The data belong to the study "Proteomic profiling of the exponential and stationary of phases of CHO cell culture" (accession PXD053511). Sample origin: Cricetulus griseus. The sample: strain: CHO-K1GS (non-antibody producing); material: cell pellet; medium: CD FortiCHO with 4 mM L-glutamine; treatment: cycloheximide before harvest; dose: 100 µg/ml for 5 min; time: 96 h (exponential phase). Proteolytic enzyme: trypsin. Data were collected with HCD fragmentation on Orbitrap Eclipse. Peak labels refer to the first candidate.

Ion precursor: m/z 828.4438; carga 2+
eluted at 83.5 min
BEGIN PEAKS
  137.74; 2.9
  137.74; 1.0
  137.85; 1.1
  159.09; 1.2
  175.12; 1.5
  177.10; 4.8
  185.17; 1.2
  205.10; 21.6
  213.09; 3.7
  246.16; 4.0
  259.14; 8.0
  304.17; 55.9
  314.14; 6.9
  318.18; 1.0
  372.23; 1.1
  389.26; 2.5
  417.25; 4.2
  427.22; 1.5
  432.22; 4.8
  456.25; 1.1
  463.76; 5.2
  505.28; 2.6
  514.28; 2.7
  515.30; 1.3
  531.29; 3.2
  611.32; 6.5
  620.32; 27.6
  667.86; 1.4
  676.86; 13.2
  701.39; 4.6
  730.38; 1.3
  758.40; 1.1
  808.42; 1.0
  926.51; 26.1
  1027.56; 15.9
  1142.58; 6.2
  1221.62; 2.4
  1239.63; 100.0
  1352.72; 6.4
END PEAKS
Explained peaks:
175.12: y1 +R
246.16: y2 +A
432.22: y4 +GE
531.29: y5 +V
701.39: y7 +GL
926.51: y9 +PQ
463.76: y9^2
1027.56: y10 +T
514.28: y10^2
1142.58: y11 +D
1239.63: y12 +P
620.32: y12^2
1352.72: y13 +L
676.86: y13^2
205.10: b2 +GF
304.17: b3 +V
417.25: b4 +L
730.38: b7 +PDT
505.28: y10-H2O^2
1221.62: y12-H2O
667.86: y13-H2O^2
611.32: b6-H2O
177.10: a2
389.26: a4
213.09: internal PD
314.14: internal PDT
427.22: internal LPDT
Possible peptides:
1) GFVLPDTPQGLVGEAR 0.99
PTMs: none; Molecular formula: C74H118N20O23; Backbone bonds with an ion: 11 of 15; Taxon: Cricetulus griseus; Precursor neutral mass: 1654.873 Da; Residues the ladder does not order: G1-F2, P8-Q9, G10-L11, G13-E14